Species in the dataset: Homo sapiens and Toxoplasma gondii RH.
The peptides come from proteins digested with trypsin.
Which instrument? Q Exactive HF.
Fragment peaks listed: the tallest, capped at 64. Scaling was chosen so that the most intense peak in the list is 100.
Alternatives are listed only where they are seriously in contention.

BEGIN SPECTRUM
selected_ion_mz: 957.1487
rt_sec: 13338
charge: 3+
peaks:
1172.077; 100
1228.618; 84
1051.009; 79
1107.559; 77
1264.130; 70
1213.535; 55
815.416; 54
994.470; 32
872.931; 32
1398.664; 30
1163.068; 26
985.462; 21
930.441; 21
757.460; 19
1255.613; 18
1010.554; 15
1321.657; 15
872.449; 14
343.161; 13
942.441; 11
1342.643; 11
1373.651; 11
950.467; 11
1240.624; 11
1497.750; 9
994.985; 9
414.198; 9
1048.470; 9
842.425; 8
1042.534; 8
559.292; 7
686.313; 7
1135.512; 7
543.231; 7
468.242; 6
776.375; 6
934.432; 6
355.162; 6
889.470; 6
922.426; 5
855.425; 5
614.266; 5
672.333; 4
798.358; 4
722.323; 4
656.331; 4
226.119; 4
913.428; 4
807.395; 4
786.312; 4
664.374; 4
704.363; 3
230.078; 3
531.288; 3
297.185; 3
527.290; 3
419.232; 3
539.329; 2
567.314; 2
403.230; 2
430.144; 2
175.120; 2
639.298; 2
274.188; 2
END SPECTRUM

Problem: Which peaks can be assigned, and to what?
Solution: y1 +R 175.120 | y2 +V 274.188 | y3 +E 403.230 | y6 +QLL 757.460 | y13++ 815.416 | y14++ +D 872.931 | y15++ +D 930.441 | y16++ +Q 994.470 | y17++ +I 1051.009 | y18++ +L 1107.559 | y19++ +E 1172.077 | y20++ +I 1228.618 | y21++ +A 1264.130 | b2 +ND 230.078 | b3 +L 343.161 | b4 +A 414.198 | b5 +I 527.290 | b6 +E 656.331 | b9 +LIQ 1010.554 | b13 1497.750 | y16-H2O++ 985.462 | y19-H2O++ 1163.068 | y21-NH3++ 1255.613 | b6-NH3 639.298 | b18-NH3++ 1048.470

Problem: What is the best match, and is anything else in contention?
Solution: NDLAIELIQDDTRDQQEDQLLEVR
Assignment confidence: firm, 99%